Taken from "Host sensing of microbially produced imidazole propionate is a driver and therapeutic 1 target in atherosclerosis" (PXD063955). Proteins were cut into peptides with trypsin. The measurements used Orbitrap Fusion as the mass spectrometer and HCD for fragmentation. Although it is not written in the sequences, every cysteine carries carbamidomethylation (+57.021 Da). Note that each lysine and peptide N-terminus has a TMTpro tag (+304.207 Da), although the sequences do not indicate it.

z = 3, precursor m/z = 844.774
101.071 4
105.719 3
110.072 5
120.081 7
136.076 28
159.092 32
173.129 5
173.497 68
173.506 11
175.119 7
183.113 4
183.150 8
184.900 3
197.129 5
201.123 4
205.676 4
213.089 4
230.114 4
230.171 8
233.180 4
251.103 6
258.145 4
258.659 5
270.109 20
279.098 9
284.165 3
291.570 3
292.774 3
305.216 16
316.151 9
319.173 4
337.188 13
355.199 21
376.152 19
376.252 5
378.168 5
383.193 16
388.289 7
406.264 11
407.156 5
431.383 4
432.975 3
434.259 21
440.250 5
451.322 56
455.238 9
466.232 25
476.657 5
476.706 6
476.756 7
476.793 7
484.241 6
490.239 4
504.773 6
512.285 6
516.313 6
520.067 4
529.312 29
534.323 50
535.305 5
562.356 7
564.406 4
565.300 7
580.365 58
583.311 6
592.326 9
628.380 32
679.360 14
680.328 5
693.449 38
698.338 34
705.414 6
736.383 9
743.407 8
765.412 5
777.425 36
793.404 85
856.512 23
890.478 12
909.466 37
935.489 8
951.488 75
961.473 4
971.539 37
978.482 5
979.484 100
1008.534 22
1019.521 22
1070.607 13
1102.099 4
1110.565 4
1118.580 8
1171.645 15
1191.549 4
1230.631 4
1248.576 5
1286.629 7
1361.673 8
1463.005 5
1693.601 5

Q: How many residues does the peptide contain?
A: The peptide is 18 residues long.

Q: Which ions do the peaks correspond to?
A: 451.322: y(1) +K | 580.365: y(2) +E | 693.449: y(3) +L | 856.512: y(4) +Y | 971.539: y(5) +D | 1070.607: y(6) +V | 777.425: y(11)(2+) | 434.259: b(1) +E | 535.305: b(2) +T | 592.326: b(3) +G | 679.360: b(4) +S | 736.383: b(5) +G | 793.404: b(6) +G | 979.484: b(7) +W | 1248.576: b(10) +PN[Deamidated]G | 1361.673: b(11) +L | 562.356: y(2)-H2O | 961.473: b(7)-H2O | 406.264: a(1) | 765.412: a(6) | 951.488: a(7) | 173.129: int. TV-CO | 183.113: int. TV-H2O | 201.123: int. TV | 213.089: int. PN[Deamidated] | 251.103: int. DY-CO | 270.109: int. PN[Deamidated]G | 279.098: int. DY | 316.151: int. TVD | 378.168: int. VDY | 383.193: int. PN[Deamidated]GL | 484.241: int. PN[Deamidated]GLT | 583.311: int. PN[Deamidated]GLTV | 136.076: immonium Y | 159.092: immonium W | 305.216: cleaved tag

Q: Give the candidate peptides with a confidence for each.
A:
  ETGSGGWPN[Deamidated]GLTVDYLEK (confidence 98%)

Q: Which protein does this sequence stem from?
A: Prolow-density lipoprotein receptor-related protein 1 (Lrp1, Q91ZX7), residues 1430 to 1447.